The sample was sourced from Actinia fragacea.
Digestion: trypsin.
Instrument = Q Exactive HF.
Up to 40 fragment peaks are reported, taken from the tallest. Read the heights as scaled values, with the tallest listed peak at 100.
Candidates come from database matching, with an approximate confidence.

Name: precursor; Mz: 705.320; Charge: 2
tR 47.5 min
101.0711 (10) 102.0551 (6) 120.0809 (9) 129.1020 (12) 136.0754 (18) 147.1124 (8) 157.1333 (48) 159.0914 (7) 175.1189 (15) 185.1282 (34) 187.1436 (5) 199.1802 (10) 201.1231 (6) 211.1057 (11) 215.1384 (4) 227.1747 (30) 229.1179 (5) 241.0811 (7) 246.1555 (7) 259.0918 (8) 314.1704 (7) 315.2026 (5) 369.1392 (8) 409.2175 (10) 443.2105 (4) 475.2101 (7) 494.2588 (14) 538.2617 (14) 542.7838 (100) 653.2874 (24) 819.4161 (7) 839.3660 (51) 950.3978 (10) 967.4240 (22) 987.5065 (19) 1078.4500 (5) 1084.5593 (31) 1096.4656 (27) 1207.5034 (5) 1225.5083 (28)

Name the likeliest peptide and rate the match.
ALEEQWDEYAR - 99%

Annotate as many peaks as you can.
101.0711 → imm(Q)
102.0551 → imm(E)
136.0754 → imm(Y)
157.1333 → a2
159.0914 → imm(W)
175.1189 → y1
185.1282 → b2
241.0811 → internal-EE-H2O
246.1555 → y2
259.0918 → internal-EE
314.1704 → b3
409.2175 → y3
443.2105 → b4
475.2101 → y7-H2O^2
538.2617 → y4
653.2874 → y5
839.3660 → y6
950.3978 → y7-NH3
967.4240 → y7
1078.4500 → y8-H2O
1096.4656 → y8
1207.5034 → y9-H2O
1225.5083 → y9

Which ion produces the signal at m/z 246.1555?
The peak at m/z 246.1555 is assigned to y2, which represents the last 2 residues (AR), charge 1+.